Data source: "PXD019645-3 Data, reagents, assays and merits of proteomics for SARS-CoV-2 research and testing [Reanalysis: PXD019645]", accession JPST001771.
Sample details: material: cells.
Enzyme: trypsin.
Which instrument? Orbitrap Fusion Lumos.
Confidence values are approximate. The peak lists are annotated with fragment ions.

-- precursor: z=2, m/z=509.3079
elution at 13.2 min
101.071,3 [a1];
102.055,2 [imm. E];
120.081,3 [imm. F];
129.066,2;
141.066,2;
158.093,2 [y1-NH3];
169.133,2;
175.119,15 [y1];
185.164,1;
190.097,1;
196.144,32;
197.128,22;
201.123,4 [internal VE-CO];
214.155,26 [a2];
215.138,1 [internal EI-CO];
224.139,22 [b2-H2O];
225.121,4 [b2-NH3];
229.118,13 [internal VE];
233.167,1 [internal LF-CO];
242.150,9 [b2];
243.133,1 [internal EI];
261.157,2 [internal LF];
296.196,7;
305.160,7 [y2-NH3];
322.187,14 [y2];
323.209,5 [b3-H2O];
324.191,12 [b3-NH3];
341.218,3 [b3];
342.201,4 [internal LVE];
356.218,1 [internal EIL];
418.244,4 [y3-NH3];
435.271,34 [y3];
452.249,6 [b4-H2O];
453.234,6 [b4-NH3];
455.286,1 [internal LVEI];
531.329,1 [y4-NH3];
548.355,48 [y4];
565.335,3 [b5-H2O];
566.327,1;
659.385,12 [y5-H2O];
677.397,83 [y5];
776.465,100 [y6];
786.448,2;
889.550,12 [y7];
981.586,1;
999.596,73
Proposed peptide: QLVEILFR
Assignment confidence: high, 99%
PTMs: none; Formula: C48H80N12O12; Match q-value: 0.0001; Measured neutral mass: 1016.601 Da